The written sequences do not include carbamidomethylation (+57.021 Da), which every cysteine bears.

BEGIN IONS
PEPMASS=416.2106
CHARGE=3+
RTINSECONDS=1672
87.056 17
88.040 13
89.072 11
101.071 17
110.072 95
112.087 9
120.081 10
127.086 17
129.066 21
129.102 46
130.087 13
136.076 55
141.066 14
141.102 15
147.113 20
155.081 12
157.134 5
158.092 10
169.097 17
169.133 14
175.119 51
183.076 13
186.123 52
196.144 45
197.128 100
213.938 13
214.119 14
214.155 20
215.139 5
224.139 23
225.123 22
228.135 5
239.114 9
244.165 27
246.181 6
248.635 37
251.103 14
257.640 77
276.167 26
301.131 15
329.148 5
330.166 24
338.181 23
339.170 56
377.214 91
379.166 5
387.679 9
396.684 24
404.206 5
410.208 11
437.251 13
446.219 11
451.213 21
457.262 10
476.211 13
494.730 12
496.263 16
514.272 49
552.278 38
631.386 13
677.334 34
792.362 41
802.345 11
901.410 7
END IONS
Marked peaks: 110.072 Imm-H; 377.214 y3; 257.640 y4(2+); 339.170 y5(2+); 136.076 Imm-Y; 186.123 NV-CO internal; 175.119 y1; 514.272 y4; 792.362 y6; 552.278 b5-H2O; 248.635 y4-H2O(2+); 677.334 y5; 276.167 y2; 330.166 y5-H2O(2+); 396.684 y6(2+); 338.181 b3-H2O; 224.139 b2-H2O; 225.123 b2-NH3; 214.155 a2; 101.071 a1; 87.056 Imm-N; 496.263 y4-H2O; 301.131 YH internal; 214.119 NV internal; 88.040 Imm-D; 437.251 b4-H2O; 494.730 y8-NH3(2+); 410.208 prec-H2O(3+); 446.219 y7(2+); 158.092 y1-NH3; 387.679 y6-H2O(2+); 239.114 HT internal; 112.087 Imm-R-NH3; 329.148 NVD internal; 228.135 LN internal
Best candidate: QLNVDYHTTR
How sure: very strong
Mods: none; Chemical formula: C53H83N17O18; Share of listed intensity explained: 66%; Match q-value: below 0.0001; From protein: Integral membrane protein 2 (DPMN_134260, A0A9D4FZT3); Taxon: Dreissena polymorpha; Residues whose order the peaks leave open: Q1-N3

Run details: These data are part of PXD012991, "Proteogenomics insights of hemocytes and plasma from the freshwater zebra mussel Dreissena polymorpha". The sample was taken from Dreissena polymorpha. Proteolytic enzyme: trypsin. Mass spectrometer used: Q Exactive.